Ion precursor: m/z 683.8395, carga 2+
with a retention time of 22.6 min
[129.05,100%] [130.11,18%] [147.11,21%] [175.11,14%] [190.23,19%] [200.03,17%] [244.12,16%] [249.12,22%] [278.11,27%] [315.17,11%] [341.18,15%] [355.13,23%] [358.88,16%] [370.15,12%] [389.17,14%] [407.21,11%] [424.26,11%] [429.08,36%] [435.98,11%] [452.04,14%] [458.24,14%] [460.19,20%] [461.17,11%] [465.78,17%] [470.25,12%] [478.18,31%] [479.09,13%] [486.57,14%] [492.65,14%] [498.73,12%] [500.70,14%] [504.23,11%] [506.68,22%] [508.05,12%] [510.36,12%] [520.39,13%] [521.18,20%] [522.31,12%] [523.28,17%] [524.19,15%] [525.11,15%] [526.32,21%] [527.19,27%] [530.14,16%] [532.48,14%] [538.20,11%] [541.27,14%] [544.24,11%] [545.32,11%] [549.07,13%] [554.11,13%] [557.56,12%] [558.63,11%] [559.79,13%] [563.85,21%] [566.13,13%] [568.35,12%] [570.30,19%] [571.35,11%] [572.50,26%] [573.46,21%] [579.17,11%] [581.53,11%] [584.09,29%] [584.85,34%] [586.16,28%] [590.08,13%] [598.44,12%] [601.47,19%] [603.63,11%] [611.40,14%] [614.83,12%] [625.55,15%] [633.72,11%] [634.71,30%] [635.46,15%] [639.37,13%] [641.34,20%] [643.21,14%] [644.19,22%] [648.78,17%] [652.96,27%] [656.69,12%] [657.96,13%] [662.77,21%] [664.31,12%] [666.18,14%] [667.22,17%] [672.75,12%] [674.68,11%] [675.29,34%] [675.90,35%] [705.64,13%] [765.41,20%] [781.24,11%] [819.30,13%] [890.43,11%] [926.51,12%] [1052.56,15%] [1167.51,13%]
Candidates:
- AKDGTLKMDEMK (firm)
Modifications: none
Elemental formula: C56H99N15O20S2
Calculated mass: 1365.6632 Da
Explained intensity: 17%
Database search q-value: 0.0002
Precursor neutral mass: 1365.664 Da
Residues whose order the peaks leave open: A1-K2, G4-L6, K7-D9
What each peak is: y1-18 at 129.05, y1 at 147.11, b2 at 200.03, y2 at 278.11, b3 at 315.17, b4-17 at 355.13, y3 at 407.21, b6 at 586.16, parent-18^2 at 674.68, y6 at 781.24, y9 at 1052.56, y10 at 1167.51

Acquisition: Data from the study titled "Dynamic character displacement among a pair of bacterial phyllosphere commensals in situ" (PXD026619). Species listed for the study: Rhizobium sp. Leaf68 and Sphingomonas sp. Leaf257. Protein digestion was performed with trypsin. Instrument: Orbitrap Fusion, HCD. MS2 resolution: low (0.5 m/z tolerance).